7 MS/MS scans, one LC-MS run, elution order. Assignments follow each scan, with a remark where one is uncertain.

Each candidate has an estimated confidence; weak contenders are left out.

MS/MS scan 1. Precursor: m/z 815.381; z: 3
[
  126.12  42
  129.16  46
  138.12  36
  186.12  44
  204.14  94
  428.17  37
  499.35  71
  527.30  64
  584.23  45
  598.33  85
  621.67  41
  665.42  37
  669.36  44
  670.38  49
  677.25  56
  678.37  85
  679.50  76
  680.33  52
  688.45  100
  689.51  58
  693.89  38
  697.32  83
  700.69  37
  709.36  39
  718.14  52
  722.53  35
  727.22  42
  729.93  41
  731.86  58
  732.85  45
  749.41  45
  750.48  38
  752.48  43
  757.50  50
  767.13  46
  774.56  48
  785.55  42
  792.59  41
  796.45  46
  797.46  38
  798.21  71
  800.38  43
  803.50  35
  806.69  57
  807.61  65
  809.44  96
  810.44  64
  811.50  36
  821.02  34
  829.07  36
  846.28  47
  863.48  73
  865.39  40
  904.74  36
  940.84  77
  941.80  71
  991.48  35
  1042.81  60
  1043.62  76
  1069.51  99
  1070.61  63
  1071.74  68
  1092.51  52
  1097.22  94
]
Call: SSEEKHLEEPGETQNAFLNER
Posterior probability: 0.99
Identified fragments: 678.37 y5+, 749.41 y6+, 863.48 y7+, 991.48 y8+, 1092.51 y9+, 688.45 y12++, 1069.51 b9+, 727.22 b13++, 809.44 precursor-H2O+++, 1070.61 b9+ 13C

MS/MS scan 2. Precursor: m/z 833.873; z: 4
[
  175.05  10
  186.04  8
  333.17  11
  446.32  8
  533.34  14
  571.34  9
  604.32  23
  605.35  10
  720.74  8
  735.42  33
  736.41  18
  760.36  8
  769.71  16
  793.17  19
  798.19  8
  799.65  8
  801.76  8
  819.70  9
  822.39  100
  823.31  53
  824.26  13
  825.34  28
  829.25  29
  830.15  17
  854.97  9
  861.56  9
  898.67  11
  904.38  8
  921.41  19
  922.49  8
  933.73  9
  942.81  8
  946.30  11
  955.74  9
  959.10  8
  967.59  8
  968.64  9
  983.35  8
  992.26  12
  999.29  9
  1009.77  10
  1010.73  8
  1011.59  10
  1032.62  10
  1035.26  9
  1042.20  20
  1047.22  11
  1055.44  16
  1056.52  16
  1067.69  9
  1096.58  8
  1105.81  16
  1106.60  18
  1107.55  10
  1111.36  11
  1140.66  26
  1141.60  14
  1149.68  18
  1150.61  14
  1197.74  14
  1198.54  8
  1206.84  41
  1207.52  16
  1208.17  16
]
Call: SSQGGSLPSEEKGHPQ(deam)EESEESNVSMASLGEK
Posterior probability: 0.35
Alternatives: SSQ(deam)GGSLPSEEKGHPQEESEESNVSMASLGEK [0.35]
Too few site-determining ions to place the modification firmly.
Identified fragments under the best match: 333.17 y3+, 446.32 y4+, 533.34 y5+, 604.32 y6+, 735.42 y7+, 822.39 y8+, 921.41 y9+, 175.05 b2+, 933.73 b18++, 1149.68 b22++, 1206.84 b23++, 904.38 y9-NH3+, 1032.62 b20-H2O++, 1140.66 b22-H2O++, 1197.74 b23-H2O++, 605.35 y6+ 13C, 736.41 y7+ 13C, 823.31 y8+ 13C, 922.49 y9+ 13C

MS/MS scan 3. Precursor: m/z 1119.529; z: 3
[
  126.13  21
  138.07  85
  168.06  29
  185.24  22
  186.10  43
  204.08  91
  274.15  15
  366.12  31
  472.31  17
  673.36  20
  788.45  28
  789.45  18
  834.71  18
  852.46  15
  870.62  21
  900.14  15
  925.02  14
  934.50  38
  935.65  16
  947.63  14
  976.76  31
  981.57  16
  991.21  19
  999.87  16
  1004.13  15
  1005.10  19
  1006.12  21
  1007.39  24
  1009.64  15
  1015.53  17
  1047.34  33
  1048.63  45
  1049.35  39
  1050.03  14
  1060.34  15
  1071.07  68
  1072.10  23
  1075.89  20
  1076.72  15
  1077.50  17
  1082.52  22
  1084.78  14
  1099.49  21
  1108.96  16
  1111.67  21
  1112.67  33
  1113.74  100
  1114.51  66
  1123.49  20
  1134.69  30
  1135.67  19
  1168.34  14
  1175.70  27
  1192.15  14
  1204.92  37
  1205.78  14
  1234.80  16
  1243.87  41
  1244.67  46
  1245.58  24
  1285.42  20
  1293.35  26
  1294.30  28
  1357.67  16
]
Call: unknown

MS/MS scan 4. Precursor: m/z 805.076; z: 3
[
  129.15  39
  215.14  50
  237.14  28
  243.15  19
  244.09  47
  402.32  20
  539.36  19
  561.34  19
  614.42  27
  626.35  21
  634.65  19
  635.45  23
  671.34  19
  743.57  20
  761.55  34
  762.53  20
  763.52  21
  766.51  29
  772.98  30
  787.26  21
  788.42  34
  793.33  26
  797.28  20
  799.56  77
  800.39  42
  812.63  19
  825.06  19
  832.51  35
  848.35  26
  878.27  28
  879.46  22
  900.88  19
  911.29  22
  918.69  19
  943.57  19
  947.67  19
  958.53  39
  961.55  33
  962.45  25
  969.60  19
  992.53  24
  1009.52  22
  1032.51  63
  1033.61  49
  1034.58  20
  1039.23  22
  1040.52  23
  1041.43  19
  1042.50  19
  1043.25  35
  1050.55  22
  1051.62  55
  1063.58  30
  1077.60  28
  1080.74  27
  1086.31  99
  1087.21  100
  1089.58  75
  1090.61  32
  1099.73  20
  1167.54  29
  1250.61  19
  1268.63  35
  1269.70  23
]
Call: ELSAERPLNEQ(deam)IAEAEEDKIK
Posterior probability: 0.80
Alternatives: ELSAERPLN(deam)EQIAEAEEDKIK [0.05]
Too few site-determining ions to place the modification firmly.
Identified fragments under the best match: 761.55 y6+, 832.51 y7+, 961.55 y8+, 1032.51 y9+, 1042.50 y18++, 1086.31 y19++, 243.15 b2+, 1268.63 b11+, 129.15 y1-H2O+, 614.42 y5-H2O+, 943.57 y8-H2O+, 766.51 b7-NH3+, 992.53 b9-H2O+, 561.34 b10-H2O++, 1250.61 b11-H2O+, 215.14 a2+, 762.53 y6+ 13C, 962.45 y8+ 13C, 1033.61 y9+ 13C, 1269.70 b11+ 13C

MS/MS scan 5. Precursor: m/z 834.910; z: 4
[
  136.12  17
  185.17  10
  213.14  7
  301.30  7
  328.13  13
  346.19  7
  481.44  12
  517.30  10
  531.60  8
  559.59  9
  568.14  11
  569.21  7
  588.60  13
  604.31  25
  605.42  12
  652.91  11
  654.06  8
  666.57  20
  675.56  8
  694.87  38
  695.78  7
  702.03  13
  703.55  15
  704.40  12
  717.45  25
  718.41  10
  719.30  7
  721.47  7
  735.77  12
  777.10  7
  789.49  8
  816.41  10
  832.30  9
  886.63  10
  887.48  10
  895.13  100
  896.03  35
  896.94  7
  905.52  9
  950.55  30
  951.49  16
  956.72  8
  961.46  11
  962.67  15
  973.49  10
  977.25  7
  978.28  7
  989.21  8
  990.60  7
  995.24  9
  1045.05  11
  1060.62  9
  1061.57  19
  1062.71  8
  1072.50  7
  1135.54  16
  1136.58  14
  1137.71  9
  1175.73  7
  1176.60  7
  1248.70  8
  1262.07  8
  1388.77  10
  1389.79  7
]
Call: IAYKNWETEITAQPDGGKTENCAVLSGAANGK
Posterior probability: 0.90
Identified fragments: 517.30 y6+, 604.31 y7+, 717.45 y8+, 816.41 y9+, 887.48 y10+, 990.60 y11+, 895.13 y19++, 1045.05 y22++, 185.17 b2+, 905.52 b7+, 1135.54 b9+, 568.14 b9++, 1248.70 b10+, 675.56 b11++, 301.30 y3-NH3+, 973.49 y11-NH3+, 702.03 b19+++ or b12-H2O++, 136.12 imm(Y), 605.42 y7+ 13C, 718.41 y8+ 13C, 1136.58 b9+ 13C

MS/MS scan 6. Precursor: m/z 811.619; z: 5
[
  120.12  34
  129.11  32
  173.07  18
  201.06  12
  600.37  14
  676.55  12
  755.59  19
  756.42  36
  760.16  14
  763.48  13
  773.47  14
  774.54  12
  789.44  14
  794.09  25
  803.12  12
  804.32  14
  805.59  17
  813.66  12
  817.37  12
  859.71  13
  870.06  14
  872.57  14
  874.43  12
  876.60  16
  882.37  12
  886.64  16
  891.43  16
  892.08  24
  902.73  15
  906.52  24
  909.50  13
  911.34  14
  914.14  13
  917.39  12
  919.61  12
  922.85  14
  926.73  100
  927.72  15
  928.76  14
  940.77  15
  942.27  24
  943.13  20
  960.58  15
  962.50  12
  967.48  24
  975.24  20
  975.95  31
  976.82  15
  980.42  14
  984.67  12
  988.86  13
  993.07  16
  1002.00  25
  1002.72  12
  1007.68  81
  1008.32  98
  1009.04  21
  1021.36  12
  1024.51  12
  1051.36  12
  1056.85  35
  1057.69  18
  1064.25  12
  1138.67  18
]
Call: TVAAPSVFIFPPSDEQ(deam)LKSGTASVVC(cam)LLNNFYPREAK
Posterior probability: 0.50
Alternatives: TVAAPSVFIFPPSDEQLKSGTASVVC(cam)LLNNFYPREAK at M+1 [0.10]; TVAAPSVFIFPPSDEQLKSGTASVVC(cam)LLN(deam)NFYPREAK [0.05]
Identified fragments under the best match: 600.37 y5+, 763.48 y6+, 1024.51 y8+, 1138.67 y9+, 975.95 y26+++, 1056.85 y28+++, 201.06 b2+, 773.47 b8+, 886.64 b9+, 129.11 y1-H2O+, 173.07 a2+, 1008.32 b19++ or y27+++, 120.12 imm(F)

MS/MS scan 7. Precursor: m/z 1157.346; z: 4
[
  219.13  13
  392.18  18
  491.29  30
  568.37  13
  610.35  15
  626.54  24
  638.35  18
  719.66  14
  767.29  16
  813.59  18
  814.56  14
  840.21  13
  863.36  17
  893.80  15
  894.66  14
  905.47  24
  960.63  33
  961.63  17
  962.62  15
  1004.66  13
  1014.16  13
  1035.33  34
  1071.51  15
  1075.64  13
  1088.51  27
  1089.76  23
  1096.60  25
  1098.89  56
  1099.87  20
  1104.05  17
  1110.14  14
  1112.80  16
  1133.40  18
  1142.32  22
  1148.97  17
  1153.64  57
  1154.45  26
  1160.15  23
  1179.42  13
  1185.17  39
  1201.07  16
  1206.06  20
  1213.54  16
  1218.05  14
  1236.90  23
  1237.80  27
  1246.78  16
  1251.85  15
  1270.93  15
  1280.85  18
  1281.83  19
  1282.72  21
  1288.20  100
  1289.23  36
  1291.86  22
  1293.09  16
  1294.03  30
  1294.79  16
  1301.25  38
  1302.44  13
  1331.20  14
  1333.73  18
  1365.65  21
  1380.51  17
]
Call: VFDEFKPLVEEPQNLIKQNC(cam)ELFEQ(deam)LGEYKFQNALLVR
Posterior probability: 0.40
Alternatives: VFDEFKPLVEEPQNLIKQNC(cam)ELFEQLGEYKFQNALLVR at M+1 [0.10]; VFDEFKPLVEEPQNLIKQN(deam)C(cam)ELFEQLGEYKFQNALLVR [0.10]; VFDEFKPLVEEPQNLIKQNC(cam)ELFEQLGEYKFQ(deam)NALLVR [0.10]
Identified fragments under the best match: 813.59 y7+, 960.63 y8+, 1088.51 y9+, 1251.85 y10+, 626.54 y10++, 719.66 y12++, 1035.33 y17++, 1236.90 y20++, 1098.89 y27+++, 491.29 b4+, 638.35 b5+, 863.36 b7+, 1075.64 b9+, 1333.73 b11+, 893.80 b15++, 1014.16 b17++, 219.13 a2+, 610.35 a5+, 961.63 y8+ 13C

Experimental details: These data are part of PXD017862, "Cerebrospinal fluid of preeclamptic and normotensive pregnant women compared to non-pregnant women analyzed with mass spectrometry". This one is from Homo sapiens. The study asks whether pregnancy-related proteins in cerebrospinal fluid are associated with preeclampsia. CSF collected at spinal anesthesia from preeclamptic women, normotensive pregnant women and non-pregnant women was compared by label-free proteomics. CSF (1 mL) taken before anesthetic administration, centrifuged within one hour, stored at -80 °C; label-free LC-MS/MS on an Orbitrap Fusion Lumos. Sample details: material: cerebrospinal fluid. Protease: trypsin. Fragmentation: HCD; instrument: Orbitrap Fusion Lumos. Fragment m/z values are accurate only to about 0.5.